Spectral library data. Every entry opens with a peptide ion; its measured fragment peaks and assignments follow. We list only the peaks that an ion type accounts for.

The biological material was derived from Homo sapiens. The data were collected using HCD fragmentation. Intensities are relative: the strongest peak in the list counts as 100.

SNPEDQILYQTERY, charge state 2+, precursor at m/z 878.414
136.076 18 Y immonium
199.108 21 int. PE-CO
202.082 17 b2
227.103 38 int. PE
242.150 4 int. QI
244.093 12 int. DQ
282.109 4 b3-NH3
338.183 12 y2
341.146 4 int. NPE
342.130 46 int. PED
357.178 9 int. DQI
359.157 11 int. QTE
405.215 7 int. LYQ
411.153 8 b4-NH3
467.226 12 y3
470.189 55 int. PEDQ
526.183 4 b5-NH3
568.274 31 y4
583.274 26 int. PEDQI
678.325 8 y5-H2O
696.334 49 y5
777.878 13 y12^2+
778.377 21 y12^2+ 13C
859.397 86 y6
972.482 100 y7
1085.568 36 y8
1196.603 8 y9-NH3
1213.624 31 y9
1328.652 35 y10
1329.651 37 y10 13C
1457.690 12 y11
1554.747 12 y12
1555.753 19 y12 13C
Posterior probability: 99%

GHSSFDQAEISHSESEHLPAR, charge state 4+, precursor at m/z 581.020
101.072 18 Q immonium
102.056 31 E immonium
110.072 77 H immonium
120.081 38 F immonium
167.093 26 a2
173.129 11 int. IS-CO
175.119 35 y1
195.088 69 b2
201.087 10 int. AE
201.124 14 int. IS
225.099 21 int. HS
244.093 9 int. DQ
264.110 9 b3-H2O
282.120 12 b3
297.180 11 y5^2+
343.210 100 y3
456.294 31 y4
513.256 14 y9^2+
593.353 15 y5
625.301 41 y11^2+
631.248 17 b6
681.843 24 y12^2+
737.360 12 y13-H2O^2+
737.867 12 y13-H2O^2+ 13C
746.364 20 y13^2+
746.859 20 y13^2+ 13C
759.307 16 b7
781.883 22 y14^2+
809.427 10 y7
830.344 9 b8
837.404 8 y15-NH3^2+
903.427 12 y16^2+
938.472 10 y8
959.386 13 b9
1025.502 27 y9
Posterior probability: 99%

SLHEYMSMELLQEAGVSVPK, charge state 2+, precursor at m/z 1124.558
101.072 5 Q immonium
110.072 43 H immonium
129.103 22 y1-H2O
130.087 8 y1-NH3
136.076 9 Y immonium
147.113 18 y1
173.129 5 a2
201.124 5 b2
226.155 15 y2-H2O
239.114 5 int. HE-CO
242.151 5 int. LQ
244.166 100 y2
249.099 5 int. HE-H2O
258.109 7 int. QE
267.109 22 int. HE
320.172 19 b3-H2O
329.147 5 int. QEA
338.183 57 b3
343.234 10 y3
412.163 5 int. HEY-H2O
430.172 8 int. HEY
430.267 20 y4
439.231 9 a4
467.226 63 b4
561.214 5 int. HEYM
586.357 12 y6
602.295 12 a5
611.269 6 b10^2+
630.289 42 b5
657.395 14 y7
733.338 5 a6
761.330 22 b6
786.436 11 y8
796.361 7 b13^2+
830.350 10 b7-H2O
848.362 13 b7
914.496 11 y9
961.390 9 b8-H2O
979.403 8 b8
1024.496 18 y18^2+
1027.583 13 y10
1108.443 26 b9
1140.670 11 y11
1221.529 30 b10
1269.710 12 y12
1334.613 19 b11
1400.758 9 y13
1462.664 6 b12
1487.781 23 y14
1591.719 8 b13
1618.823 15 y15
1781.886 13 y16
1910.934 7 y17
Posterior probability: 99%

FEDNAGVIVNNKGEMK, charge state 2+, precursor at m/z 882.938
129.103 52 y1-H2O
130.087 14 y1-NH3
147.113 27 y1
186.089 19 int. NA
230.078 21 int. DN
243.110 13 int. NAG
243.146 13 int. NK
249.124 54 a2
277.118 45 b2
278.153 26 y2
301.115 23 int. DNA
342.177 16 int. NAGV
358.136 14 int. DNAG
392.146 29 b3
429.211 12 int. NKGE
446.204 8 y4-H2O
464.217 40 y4
489.163 8 b4-NH3
506.188 15 b4
577.226 27 b5
592.313 25 y5
617.222 21 b6-NH3
634.247 7 b6
642.317 13 b12-H2O^2+
706.359 30 y6
716.281 27 b7-NH3
733.318 7 b7
803.378 20 y7-NH3
820.400 80 y7
919.470 84 y8
1015.534 14 y9-NH3
1032.556 100 y9
1131.627 22 y10
1171.621 7 y11-NH3
1188.640 81 y11
1259.679 15 y12
1260.682 21 y12 13C
1488.737 17 y14
Posterior probability: 99%

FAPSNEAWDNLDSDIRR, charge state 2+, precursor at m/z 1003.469
175.119 57 y1
185.092 5 int. PS
191.118 8 a2
219.113 5 b2
299.136 10 int. PSN
315.130 5 int. NEA
427.279 5 y3-NH3
428.178 23 int. PSNE
444.304 63 y3
494.762 13 y8^2+
499.216 20 int. PSNEA
628.355 13 y5-H2O
646.366 80 y5
680.835 23 y11^2+
685.292 9 int. PSNEAW
700.289 6 b7-NH3
717.318 9 b7
744.368 10 y6-NH3
745.359 7 y12^2+
761.391 7 y6
885.414 8 y15-H2O^2+
885.906 34 y15-NH3^2+
894.419 100 y15^2+
903.399 7 b8
921.430 6 y16-NH3^2+
929.938 16 y16^2+
970.508 15 y8-H2O
971.493 17 y8-NH3
988.518 81 y8
994.470 35 parent-H2O^2+
994.963 77 parent-NH3^2+
1018.427 25 b9
1086.519 14 y9-NH3
1103.547 6 y9
1272.600 16 y10-NH3
1289.625 10 y10
1343.637 15 y11-NH3
1562.638 9 b14
1586.729 5 y13-NH3
1770.802 6 y15-NH3
1831.812 15 b16
Posterior probability: 99%

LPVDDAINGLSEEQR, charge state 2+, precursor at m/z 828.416
169.134 26 int. PV-CO
175.119 12 y1
183.150 31 a2
197.129 15 int. PV
211.144 53 b2
215.103 3 int. VD
302.099 6 int. DDA
303.178 21 y2
310.213 12 b3
312.156 31 int. PVD
330.129 3 int. VDD
401.167 4 int. VDDA
415.183 10 int. DDAI
425.239 15 b4
427.183 31 int. PVDD
432.220 12 y3
498.220 35 int. PVDDA
522.255 5 b5-H2O
540.266 13 b5
561.262 7 y4
583.309 18 a6
593.295 7 b6-H2O
611.304 39 b6
648.295 38 y5
696.393 9 a7
724.388 8 b7
761.378 10 y6
762.869 4 y14-H2O^2+
763.364 10 y14-NH3^2+
771.873 41 y14^2+
818.401 46 y7
838.431 4 b8
895.456 3 b9
914.433 2 y8-H2O
915.411 7 y8-NH3
932.443 100 y8
1028.502 4 y9-NH3
1045.528 54 y9
1099.531 3 y10-NH3
1116.565 34 y10
1231.591 28 y11
1328.613 3 y12-H2O
1329.600 5 y12-NH3
1346.620 53 y12
1445.689 33 y13
1542.742 6 y14
Posterior probability: 99%